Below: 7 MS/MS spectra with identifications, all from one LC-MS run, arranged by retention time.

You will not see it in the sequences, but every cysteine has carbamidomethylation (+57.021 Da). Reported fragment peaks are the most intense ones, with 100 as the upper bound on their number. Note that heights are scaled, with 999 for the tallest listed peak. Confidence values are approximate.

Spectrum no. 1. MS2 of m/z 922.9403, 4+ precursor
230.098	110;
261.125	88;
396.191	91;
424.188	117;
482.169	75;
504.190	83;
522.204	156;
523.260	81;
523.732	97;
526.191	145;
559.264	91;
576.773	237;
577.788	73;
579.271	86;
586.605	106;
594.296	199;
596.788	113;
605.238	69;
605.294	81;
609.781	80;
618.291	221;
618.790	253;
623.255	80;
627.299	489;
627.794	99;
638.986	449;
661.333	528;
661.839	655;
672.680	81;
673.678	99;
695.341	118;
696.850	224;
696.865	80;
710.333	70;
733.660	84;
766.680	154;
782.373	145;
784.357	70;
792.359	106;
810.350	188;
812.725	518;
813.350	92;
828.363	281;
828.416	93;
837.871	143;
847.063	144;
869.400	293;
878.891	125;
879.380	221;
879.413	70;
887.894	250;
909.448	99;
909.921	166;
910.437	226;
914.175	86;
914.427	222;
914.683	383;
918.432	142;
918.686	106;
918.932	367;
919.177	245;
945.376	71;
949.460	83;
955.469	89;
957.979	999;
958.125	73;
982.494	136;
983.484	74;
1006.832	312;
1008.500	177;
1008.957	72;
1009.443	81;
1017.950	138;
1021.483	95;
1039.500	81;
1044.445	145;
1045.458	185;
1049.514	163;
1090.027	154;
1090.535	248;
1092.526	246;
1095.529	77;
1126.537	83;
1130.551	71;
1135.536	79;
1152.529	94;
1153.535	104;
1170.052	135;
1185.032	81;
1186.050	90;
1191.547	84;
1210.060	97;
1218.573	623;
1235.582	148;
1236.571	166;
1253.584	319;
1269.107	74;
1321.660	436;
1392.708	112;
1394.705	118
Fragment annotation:
y(6)	782.373
y(7) +S	869.400
y(8) +L	982.494
y(11) +PEI	1321.660
y(11) 2+	661.333
y(12) +A	1392.708
y(12) 2+	696.850
y(15) 2+ +YYV	909.448
y(16) 2+ +P	957.979
y(16) 3+	638.986
y(17) 2+ +T	1008.500
y(17) 3+	672.680
y(18) 2+ +Y	1090.027
y(19) 2+ +C	1170.052
y(20) 2+ +P	1218.573
y(20) 3+	812.725
y(21) 2+ +T	1269.107
b(7)	828.363
b(10) +PLN	1152.529
b(10) 2+	576.773
b(11) +T	1253.584
b(11) 2+	627.299
b(15) 2+	887.894
b(17) 2+ +PY	1017.950
y(16)-NH3 2+	949.460
y(20)-NH3 2+	1210.060
b(5)-H2O	526.191
b(7)-H2O	810.350
b(9)-NH3	1021.483
b(11)-H2O	1235.582
b(11)-NH3	1236.571
b(11)-H2O 2+	618.291
b(11)-NH3 2+	618.790
b(15)-H2O 2+	878.891
b(15)-NH3 2+	879.380
b(17)-H2O 2+	1008.957
b(17)-NH3 2+	1009.443
prec-H2O 4+	918.432
prec-NH3 4+	918.686
int. PY	261.125
int. PYY	424.188
int. TPCY	522.204
int. PYYVA	594.296
y(11) 2+ 13C	661.839
prec-NH3 4+ 13C	918.932
prec-NH3 4+ 13C2	919.177
y(18) 2+ 13C	1090.535
b(10) 13C	1153.535
Top hit: EGNNEQRPLNTPCYTPYYVAPEILSNDKYDK
Certainty: 0.90
Lower-ranked matches: none close
Monoisotopic mass: 3687.7151 Da
Mass error: +4.6 ppm
Bonds covered: 14 of 30

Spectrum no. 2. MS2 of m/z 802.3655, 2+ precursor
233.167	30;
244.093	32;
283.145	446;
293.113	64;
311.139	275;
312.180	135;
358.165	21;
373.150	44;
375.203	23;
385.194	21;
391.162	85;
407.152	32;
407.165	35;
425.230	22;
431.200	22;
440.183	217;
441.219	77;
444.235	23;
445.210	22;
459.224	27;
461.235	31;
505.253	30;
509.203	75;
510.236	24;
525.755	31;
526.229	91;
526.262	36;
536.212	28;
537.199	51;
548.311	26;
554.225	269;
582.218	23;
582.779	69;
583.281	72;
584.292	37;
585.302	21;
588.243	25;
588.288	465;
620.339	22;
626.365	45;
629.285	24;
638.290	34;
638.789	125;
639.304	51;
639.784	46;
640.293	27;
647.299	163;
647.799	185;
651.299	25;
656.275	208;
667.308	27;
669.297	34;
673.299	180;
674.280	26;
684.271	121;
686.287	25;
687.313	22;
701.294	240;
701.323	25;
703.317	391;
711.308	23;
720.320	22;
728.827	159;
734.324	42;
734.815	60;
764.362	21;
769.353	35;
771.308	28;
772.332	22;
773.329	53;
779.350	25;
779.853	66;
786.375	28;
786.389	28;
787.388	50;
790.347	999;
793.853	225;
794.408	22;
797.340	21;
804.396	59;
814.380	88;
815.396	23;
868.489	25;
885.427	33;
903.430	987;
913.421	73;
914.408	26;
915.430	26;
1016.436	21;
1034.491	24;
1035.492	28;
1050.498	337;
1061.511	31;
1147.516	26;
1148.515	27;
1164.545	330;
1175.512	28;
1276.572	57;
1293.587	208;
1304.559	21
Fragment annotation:
y(2) +HR	312.180
y(3) +E	441.219
y(4) +F	588.288
y(5) +D	703.317
y(6) +S	790.347
y(7) +L	903.430
y(8) +F	1050.498
y(8) 2+	525.755
y(9) +N	1164.545
y(9) 2+	582.779
y(10) +E	1293.587
y(10) 2+	647.299
y(11) 2+ +Y	728.827
b(2) +FY	311.139
b(3) +E	440.183
b(4) +N	554.225
b(5) +F	701.294
b(6) +L	814.380
b(8) +SD	1016.436
y(5)-NH3	686.287
y(6)-H2O	772.332
y(6)-NH3	773.329
y(7)-H2O	885.427
y(9)-NH3	1147.516
y(10)-NH3	1276.572
y(10)-H2O 2+	638.290
y(10)-NH3 2+	638.789
y(11)-NH3 2+	720.320
b(4)-H2O	536.212
b(4)-NH3	537.199
b(5)-NH3	684.271
b(6)-NH3	797.340
a(2)	283.145
a(4)	526.229
a(5)	673.299
prec-NH3 2+	793.853
int. EN	244.093
int. YE	293.113
int. ENF-H2O	373.150
int. NFL	375.203
int. ENF	391.162
y(9) 2+ 13C	583.281
y(10) 2+ 13C	647.799
y(9)-NH3 13C	1148.515
Top hit: FYENFLSDFEHR
Certainty: 0.99
Lower-ranked matches: none close
Monoisotopic mass: 1602.7103 Da
Mass error: +3.8 ppm
Bonds covered: 10 of 11

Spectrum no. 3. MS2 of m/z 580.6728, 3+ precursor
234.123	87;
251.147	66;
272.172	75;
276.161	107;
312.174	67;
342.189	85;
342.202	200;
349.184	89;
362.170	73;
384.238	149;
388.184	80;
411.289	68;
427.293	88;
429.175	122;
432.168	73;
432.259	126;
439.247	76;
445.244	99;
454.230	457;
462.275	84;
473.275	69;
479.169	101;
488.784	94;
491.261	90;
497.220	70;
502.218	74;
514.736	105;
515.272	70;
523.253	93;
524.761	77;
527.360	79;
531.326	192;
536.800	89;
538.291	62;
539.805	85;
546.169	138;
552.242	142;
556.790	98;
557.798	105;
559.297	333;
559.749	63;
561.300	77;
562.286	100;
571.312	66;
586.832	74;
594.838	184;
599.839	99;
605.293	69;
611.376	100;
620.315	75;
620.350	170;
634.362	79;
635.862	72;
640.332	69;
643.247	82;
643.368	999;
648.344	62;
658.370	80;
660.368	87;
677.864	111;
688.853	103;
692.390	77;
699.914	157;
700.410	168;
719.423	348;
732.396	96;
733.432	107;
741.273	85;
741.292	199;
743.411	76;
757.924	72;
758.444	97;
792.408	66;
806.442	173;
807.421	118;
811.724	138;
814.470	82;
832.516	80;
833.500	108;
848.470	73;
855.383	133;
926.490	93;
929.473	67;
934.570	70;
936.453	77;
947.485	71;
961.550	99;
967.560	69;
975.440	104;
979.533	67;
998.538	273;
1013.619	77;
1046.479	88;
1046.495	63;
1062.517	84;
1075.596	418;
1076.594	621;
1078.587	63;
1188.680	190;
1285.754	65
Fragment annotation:
y(5)	620.350
y(6) +V	719.423
y(7) +I	832.516
y(8) +E	961.550
y(9) +N	1075.596
y(9) 2+	538.291
y(10) +I	1188.680
y(10) 2+	594.838
y(11) 2+ +P	643.368
y(12) 2+ +I	699.914
b(3) +LLD	342.202
y(11)-H2O 2+	634.362
int. PINE	454.230
y(12) 2+ 13C	700.410
Top hit: LLDIPINEIVRPGYK
Certainty: 0.99
Lower-ranked matches: none close
Monoisotopic mass: 1738.9982 Da
Mass error: -0.9 ppm
Bonds covered: 8 of 14
Source protein: J domain-containing protein (EDS130_LOCUS10914, A0A814IG84)

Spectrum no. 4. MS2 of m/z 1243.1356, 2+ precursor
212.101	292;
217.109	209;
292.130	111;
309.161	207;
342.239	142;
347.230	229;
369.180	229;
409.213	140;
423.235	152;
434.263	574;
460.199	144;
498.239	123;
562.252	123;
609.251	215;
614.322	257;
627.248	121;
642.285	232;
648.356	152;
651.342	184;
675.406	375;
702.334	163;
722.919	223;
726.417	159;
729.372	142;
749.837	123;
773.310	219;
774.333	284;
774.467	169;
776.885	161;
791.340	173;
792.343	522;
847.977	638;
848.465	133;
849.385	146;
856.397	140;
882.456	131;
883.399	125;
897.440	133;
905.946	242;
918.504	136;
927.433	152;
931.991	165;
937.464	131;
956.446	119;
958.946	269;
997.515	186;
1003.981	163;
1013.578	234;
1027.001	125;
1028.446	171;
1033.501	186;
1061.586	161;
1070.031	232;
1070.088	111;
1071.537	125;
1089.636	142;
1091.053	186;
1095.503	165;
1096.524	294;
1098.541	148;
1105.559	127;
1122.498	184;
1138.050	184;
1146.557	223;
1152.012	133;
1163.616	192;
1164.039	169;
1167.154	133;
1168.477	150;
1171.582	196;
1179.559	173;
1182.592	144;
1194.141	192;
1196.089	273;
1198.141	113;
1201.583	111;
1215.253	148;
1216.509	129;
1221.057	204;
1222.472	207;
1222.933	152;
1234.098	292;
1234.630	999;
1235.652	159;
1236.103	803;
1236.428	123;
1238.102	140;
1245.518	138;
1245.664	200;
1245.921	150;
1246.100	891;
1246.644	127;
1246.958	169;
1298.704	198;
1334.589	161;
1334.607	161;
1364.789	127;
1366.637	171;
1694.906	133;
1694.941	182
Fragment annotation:
y(3) +SIK	347.230
y(4) +S	434.263
y(6) +LQ	675.406
y(7) +V	774.467
y(15)	1694.906
y(15) 2+	847.977
y(19) 2+	1070.088
b(3) +CWL	460.199
b(6) +TTE	791.340
b(9) +PHP	1122.498
b(14) 2+	856.397
b(15) 2+ +V	905.946
b(18) 2+ +LQS	1070.031
prec-NH3 2+	1234.630
Top hit: CWLTTEPHPQFSINVLQSSIK
Certainty: 0.90
Lower-ranked matches: none close
Monoisotopic mass: 2484.2471 Da
Mass error: +3.8 ppm
Bonds covered: 8 of 20

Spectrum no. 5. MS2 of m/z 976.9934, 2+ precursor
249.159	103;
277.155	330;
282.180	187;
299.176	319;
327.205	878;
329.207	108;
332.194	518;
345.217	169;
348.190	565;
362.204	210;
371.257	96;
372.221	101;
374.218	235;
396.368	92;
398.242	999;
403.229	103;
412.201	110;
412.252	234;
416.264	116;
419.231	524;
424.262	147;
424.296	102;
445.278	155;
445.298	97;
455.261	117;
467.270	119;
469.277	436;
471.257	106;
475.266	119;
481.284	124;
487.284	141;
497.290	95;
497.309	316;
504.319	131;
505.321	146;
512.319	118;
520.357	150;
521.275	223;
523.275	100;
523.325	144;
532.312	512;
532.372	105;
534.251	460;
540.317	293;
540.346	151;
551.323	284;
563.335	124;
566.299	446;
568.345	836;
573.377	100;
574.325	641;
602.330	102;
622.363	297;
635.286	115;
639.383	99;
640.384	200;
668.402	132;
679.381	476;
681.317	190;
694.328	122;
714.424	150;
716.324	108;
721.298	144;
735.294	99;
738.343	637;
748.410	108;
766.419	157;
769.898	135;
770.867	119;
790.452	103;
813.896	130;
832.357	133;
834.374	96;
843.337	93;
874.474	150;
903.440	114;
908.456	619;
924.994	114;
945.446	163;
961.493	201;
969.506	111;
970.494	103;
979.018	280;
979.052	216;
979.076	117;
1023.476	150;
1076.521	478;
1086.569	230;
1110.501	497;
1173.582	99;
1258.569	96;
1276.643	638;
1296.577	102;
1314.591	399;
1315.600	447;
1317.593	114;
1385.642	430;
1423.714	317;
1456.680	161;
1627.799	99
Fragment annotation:
y(3) +NTK	362.204
y(5) +GD	534.251
y(6) +F	681.317
y(7) +G	738.343
y(9) +GL	908.456
y(10) +D	1023.476
y(11) +S	1110.501
y(13) +GF	1314.591
y(14) +A	1385.642
y(15) +A	1456.680
y(17) 2+ +AV	813.896
b(3) +NIV	327.205
b(4) +A	398.242
b(5) +V	497.309
b(6) +A	568.345
b(7) +A	639.383
y(13)-H2O	1296.577
b(6)-NH3	551.323
b(7)-NH3	622.363
b(8)-NH3	679.381
y(13) 13C	1315.600
Top hit: NIVAVAAGFSDGLGFGDNTK
Certainty: 0.99
Lower-ranked matches: none close
Monoisotopic mass: 1951.9640 Da
Mass error: +4.2 ppm
Bonds covered: 12 of 19

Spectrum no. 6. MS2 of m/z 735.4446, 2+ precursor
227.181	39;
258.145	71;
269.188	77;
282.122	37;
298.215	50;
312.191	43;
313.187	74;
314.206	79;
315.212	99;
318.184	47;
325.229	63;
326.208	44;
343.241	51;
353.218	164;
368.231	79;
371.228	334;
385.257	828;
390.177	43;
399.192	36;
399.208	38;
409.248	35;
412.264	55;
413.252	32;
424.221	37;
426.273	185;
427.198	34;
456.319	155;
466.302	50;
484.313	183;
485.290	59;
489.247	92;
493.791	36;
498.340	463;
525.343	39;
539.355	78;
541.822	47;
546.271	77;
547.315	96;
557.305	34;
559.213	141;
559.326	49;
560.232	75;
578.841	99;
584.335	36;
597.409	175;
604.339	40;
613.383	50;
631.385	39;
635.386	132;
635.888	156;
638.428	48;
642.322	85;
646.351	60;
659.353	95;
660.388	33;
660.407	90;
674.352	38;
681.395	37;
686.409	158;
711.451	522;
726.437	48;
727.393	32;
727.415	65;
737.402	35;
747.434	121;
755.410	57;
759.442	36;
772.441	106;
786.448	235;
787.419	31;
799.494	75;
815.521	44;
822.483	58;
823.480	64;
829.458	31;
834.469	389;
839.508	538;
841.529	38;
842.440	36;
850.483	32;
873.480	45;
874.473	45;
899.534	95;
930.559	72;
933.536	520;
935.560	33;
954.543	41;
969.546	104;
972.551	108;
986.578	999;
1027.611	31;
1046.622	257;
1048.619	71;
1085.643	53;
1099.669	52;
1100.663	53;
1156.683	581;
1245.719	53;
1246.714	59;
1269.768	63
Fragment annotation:
y(3) +PLR	385.257
y(4) +I	498.340
y(5) +V	597.409
y(6) +N	711.451
y(7) +Q	839.508
y(8) +F	986.578
y(8) 2+	493.791
y(9) +L	1099.669
y(10) +G	1156.683
y(10) 2+	578.841
y(11) +I	1269.768
y(11) 2+	635.386
b(3) +SII	314.206
b(4) +G	371.228
b(5) +L	484.313
b(6) +F	631.385
b(7) +Q	759.442
b(8) +N	873.480
b(9) +V	972.551
b(10) +I	1085.643
y(3)-NH3	368.231
y(7)-NH3	822.483
y(8)-NH3	969.546
y(9)-NH3 2+	541.822
b(4)-H2O	353.218
b(5)-H2O	466.302
b(9)-H2O	954.543
a(5)	456.319
prec-H2O 2+	726.437
int. FQN	390.177
int. FQNV	489.247
y(11) 2+ 13C	635.888
y(9) 13C	1100.663
Top hit: SIIGLFQNVIPLR
Certainty: 0.99
Lower-ranked matches: none close
Monoisotopic mass: 1468.8766 Da
Mass error: -1.3 ppm
Bonds covered: 9 of 12

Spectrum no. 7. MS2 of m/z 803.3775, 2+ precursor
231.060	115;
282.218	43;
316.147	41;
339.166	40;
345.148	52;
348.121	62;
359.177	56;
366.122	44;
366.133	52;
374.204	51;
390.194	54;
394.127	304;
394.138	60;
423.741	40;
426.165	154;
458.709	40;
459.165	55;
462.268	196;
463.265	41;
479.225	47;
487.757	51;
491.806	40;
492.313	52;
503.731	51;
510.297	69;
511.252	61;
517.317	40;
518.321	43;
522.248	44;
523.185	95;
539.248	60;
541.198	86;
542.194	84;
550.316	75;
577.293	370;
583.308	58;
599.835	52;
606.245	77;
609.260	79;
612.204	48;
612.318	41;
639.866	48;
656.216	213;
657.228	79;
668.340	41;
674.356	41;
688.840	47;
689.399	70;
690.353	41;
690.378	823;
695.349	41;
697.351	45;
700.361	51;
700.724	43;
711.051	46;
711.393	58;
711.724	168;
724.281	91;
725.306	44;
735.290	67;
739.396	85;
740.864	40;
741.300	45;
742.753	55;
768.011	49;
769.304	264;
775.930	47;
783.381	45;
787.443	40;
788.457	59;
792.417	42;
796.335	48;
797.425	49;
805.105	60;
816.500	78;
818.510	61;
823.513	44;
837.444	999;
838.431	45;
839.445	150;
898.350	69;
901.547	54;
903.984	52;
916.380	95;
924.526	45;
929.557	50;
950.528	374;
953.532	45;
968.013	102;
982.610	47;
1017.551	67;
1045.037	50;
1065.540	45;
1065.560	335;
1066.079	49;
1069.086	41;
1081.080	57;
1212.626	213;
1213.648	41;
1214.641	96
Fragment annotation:
y(4)	462.268
y(5) +D	577.293
y(6) +I	690.378
y(7) +F	837.444
y(8) +L	950.528
y(9) +D	1065.560
y(10) +F	1212.626
b(2) +DD	231.060
b(3) +Y	394.127
b(4) +F	541.198
b(5) +D	656.216
b(6) +L	769.304
b(7) +F	916.380
b(4)-H2O	523.185
b(7)-H2O	898.350
a(3)	366.133
int. DYF	426.165
int. YFDL	539.248
Top hit: DDYFDLFIDSLSR
Certainty: 0.99
Lower-ranked matches: none close
Monoisotopic mass: 1604.7359 Da
Mass error: +2.9 ppm
Bonds covered: 8 of 12
Source protein: Uncharacterized protein (EDS130_LOCUS40436, A0A815QMK4)

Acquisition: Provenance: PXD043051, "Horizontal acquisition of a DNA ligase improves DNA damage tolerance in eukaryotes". The sample analysed here came from Adineta vaga. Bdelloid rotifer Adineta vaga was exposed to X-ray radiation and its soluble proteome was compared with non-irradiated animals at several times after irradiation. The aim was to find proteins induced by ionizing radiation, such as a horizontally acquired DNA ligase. Sample conditions: material: whole animal soluble protein extract. The protein sample was treated with trypsin for digestion. For these measurements the instrument was timsTOF Pro.